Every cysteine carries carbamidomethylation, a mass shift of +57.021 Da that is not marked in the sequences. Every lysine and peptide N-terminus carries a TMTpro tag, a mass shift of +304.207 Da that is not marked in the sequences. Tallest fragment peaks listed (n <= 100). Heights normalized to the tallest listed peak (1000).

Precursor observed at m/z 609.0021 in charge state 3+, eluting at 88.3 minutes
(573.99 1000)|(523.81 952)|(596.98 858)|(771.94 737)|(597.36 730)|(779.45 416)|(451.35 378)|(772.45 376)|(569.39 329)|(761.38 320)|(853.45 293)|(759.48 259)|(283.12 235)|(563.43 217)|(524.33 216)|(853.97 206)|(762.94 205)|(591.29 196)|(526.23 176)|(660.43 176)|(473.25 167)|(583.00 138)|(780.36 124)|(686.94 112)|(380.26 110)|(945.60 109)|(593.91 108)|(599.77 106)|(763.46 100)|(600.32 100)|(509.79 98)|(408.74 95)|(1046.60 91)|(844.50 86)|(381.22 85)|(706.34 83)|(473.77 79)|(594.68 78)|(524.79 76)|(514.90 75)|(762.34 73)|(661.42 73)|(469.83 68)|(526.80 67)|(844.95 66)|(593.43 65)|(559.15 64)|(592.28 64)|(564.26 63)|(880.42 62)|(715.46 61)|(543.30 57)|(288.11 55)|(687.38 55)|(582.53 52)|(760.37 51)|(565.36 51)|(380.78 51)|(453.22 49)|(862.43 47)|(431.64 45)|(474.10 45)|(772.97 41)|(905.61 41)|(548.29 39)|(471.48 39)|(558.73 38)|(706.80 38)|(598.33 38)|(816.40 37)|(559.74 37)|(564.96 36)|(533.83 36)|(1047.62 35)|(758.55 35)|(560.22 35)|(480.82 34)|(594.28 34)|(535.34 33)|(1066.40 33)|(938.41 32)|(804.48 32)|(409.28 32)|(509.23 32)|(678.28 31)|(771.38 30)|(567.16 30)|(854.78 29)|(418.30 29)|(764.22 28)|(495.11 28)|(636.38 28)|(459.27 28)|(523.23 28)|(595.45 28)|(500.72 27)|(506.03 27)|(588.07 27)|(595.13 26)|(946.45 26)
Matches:
  LELVGETPAGTGIYT	good
Molecular formula: C76[13C]7H134N16[15N]2O27
Calculated mass: 1823.9841 Da
Error: +0.2 ppm
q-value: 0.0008
Taxon: Streptomyces formicae
Precursor neutral mass: 1823.984 Da
Termini: one end was not made by the enzyme
Interpreted peaks:
m/z 283.12: y2
m/z 453.22: y4
m/z 779.45: y8
m/z 880.42: y9
m/z 418.30: b1
m/z 660.43: b3
m/z 759.48: b4
m/z 945.60: b6
m/z 1046.60: b7
m/z 523.81: b7++
m/z 686.94: b11++
m/z 771.94: b13++
m/z 853.45: b14++
m/z 563.43: b8-H2O++
m/z 706.34: b12-H2O++
m/z 762.94: b13-H2O++
m/z 844.50: b14-H2O++
m/z 661.42: b3 13C
m/z 760.37: b4 13C
m/z 780.36: y8 13C
m/z 946.45: b6 13C
m/z 1047.62: b7 13C

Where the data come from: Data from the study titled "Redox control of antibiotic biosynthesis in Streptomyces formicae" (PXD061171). Species of origin: Streptomyces formicae. Digestion enzyme: trypsin. MS2 spectra: CID, acquired on Orbitrap Eclipse. Fragment masses are of low resolution, good to about 0.5 m/z.